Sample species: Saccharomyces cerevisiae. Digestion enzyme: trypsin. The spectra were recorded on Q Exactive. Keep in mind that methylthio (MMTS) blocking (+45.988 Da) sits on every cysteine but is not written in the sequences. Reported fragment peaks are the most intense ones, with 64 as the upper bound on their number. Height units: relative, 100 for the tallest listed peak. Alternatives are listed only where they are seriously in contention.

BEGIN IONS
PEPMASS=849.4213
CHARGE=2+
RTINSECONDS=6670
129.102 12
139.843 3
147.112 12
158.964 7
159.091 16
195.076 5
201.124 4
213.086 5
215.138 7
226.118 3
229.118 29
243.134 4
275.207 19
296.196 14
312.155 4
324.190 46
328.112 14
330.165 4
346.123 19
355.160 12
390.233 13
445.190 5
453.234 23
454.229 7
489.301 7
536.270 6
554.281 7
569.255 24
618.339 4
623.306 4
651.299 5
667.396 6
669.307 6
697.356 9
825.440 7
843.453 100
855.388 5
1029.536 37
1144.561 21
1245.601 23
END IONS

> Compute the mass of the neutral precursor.
A neutral mass of 1696.828 Da follows from (m/z − 1.00728) × 2.

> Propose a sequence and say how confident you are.
(pyro)-QIVETDWPQEVDKK
P(correct): 0.99

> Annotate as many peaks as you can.
129.102 y1-18
147.112 y1
159.091 immonium W
201.124 internal-VE-28
226.118 internal-PQ
229.118 internal-VE
275.207 y2
296.196 a3
312.155 internal-VET-18
324.190 b3
328.112 internal-ETD-18
330.165 internal-VET
346.123 internal-ETD
355.160 internal-PQE
390.233 y3
445.190 internal-VETD
453.234 b4
454.229 internal-PQEV
489.301 y4
536.270 b5-18
554.281 b5
569.255 internal-PQEVD
618.339 y5
623.306 y10(2+)
651.299 b6-18
669.307 b6
825.440 y7-18
843.453 y7
855.388 b7
1029.536 y8
1144.561 y9
1245.601 y10